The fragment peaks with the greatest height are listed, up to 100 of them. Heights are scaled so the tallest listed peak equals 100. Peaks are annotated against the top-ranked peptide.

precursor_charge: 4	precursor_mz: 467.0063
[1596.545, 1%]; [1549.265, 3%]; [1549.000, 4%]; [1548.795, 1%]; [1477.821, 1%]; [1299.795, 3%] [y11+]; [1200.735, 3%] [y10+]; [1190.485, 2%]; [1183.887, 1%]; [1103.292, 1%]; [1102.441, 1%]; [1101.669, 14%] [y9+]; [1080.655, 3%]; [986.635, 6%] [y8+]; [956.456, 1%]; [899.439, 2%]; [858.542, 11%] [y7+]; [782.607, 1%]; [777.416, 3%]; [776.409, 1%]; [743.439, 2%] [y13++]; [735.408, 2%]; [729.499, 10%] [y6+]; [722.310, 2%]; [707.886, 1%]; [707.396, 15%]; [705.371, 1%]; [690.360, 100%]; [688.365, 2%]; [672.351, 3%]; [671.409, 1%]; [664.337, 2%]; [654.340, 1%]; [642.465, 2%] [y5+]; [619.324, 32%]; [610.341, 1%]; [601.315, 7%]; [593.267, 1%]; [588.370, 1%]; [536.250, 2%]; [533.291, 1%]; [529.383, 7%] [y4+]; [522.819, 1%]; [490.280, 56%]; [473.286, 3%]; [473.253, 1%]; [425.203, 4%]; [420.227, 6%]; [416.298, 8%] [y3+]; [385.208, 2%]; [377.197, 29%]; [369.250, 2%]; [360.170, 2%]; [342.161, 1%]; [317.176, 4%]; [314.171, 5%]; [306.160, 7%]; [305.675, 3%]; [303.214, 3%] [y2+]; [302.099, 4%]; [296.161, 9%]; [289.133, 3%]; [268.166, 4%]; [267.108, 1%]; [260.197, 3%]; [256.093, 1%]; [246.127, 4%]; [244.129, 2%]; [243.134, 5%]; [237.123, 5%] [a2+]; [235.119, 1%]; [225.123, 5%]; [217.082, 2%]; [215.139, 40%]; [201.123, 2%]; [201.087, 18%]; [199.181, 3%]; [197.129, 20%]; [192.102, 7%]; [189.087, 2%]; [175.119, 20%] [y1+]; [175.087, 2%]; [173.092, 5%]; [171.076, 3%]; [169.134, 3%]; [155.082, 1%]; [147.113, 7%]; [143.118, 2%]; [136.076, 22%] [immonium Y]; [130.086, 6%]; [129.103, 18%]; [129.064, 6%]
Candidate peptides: {"YTDGEVVDKESLILKR": "99%"}
Elemental formula: C82H137N21O28
Calculated monoisotopic mass: 1863.9942 Da
Share of listed intensity explained: 18%
Bond coverage: 12 of 15
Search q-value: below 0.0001
Protein match: Large ribosomal subunit protein uL15 (rplO, A0A0B7GXM8)
Position in protein: 87-102
Order taken from the database: Y1-D3, G4-E5

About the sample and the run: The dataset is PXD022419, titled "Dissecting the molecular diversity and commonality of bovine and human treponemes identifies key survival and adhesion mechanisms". Sample details: organism: Treponema phagedenis; material: cell pellet. The protein sample was treated with trypsin for digestion. Spectra were acquired on Q Exactive.